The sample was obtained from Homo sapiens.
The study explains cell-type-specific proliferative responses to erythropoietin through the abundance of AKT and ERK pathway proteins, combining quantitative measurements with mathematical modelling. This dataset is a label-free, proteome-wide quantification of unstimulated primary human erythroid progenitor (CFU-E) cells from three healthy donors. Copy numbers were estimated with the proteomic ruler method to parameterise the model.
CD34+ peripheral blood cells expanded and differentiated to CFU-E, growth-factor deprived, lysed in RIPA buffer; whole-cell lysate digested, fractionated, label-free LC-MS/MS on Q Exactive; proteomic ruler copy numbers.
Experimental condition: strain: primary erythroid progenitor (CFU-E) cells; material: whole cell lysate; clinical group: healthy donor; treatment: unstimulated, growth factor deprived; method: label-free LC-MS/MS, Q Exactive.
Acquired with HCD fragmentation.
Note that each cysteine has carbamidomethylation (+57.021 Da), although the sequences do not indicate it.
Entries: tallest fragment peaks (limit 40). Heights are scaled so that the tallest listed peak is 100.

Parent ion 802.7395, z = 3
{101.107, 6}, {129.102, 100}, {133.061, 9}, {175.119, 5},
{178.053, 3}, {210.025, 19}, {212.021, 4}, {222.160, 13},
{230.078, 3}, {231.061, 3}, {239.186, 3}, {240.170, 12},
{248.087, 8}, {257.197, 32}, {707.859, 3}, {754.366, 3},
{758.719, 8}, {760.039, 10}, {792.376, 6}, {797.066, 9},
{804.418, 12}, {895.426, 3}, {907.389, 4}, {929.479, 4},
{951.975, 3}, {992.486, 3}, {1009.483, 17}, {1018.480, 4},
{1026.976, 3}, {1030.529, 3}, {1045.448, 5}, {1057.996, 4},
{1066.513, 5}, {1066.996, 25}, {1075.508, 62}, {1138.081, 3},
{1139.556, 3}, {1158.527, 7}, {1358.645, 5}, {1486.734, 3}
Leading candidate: KKPSSEERETEISLKDSTLDN, 90%
Precursor error: +1.9 ppm
Intensity explained: 70%
Stretches of unproven order: S4-I12, S13-L14, K15-D16, S17-L19
Ion assignments: a1 (101.107); b2 2+ (129.102); y1 (133.061); y2-H2O (230.078); y2-NH3 (231.061); b2-H2O (239.186); b2-NH3 (240.170); y2 (248.087); b2 (257.197); b12 2+ (707.859); y20 3+ (760.039); y7 (792.376); p-NH3 3+ (797.066); b16 2+ (929.479); y9 (992.486); y18 2+ (1026.976); y19-NH3 2+ (1066.996); y19 2+ (1075.508); y20 2+ (1139.556)